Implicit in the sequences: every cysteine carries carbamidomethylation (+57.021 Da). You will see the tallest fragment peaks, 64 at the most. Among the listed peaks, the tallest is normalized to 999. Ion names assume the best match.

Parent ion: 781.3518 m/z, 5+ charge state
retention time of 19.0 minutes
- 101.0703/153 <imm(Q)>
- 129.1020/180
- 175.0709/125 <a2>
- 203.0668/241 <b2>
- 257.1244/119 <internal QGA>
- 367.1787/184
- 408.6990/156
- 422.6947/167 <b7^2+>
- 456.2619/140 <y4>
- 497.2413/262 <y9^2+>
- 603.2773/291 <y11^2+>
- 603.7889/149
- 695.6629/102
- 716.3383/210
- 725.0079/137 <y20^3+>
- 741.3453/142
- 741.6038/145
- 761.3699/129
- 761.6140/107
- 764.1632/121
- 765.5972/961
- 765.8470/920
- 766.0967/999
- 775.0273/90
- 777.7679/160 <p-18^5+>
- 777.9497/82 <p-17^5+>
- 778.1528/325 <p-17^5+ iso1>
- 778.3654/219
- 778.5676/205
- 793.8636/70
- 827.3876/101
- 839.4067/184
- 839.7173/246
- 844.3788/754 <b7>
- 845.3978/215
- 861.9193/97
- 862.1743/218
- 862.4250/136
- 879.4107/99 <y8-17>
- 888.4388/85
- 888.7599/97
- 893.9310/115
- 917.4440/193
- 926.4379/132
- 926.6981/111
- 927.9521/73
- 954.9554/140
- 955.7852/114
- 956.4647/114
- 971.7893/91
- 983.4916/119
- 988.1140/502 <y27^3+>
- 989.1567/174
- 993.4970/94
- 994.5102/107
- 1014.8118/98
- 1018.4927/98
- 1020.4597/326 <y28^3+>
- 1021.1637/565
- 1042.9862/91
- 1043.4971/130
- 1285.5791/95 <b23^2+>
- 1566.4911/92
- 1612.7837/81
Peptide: SDEQKQQPPN[+0.9840]SFSQQHSETQGAEKPDPESSHSPPR (prob. 0.20); else SDEQKQQPPNSFSQQ[+0.9840]HSETQGAEKPDPESSHSPPR (prob. 0.15); else SDEQKQQPPNSFSQ[+0.9840]QHSETQGAEKPDPESSHSPPR (prob. 0.10); else SDEQKQQPPNSFSQQHSETQ[+0.9840]GAEKPDPESSHSPPR (prob. 0.10); else another sequence or form (prob. 0.45)

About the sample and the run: The sample was prepared from Homo sapiens. Fragmentation technique: HCD.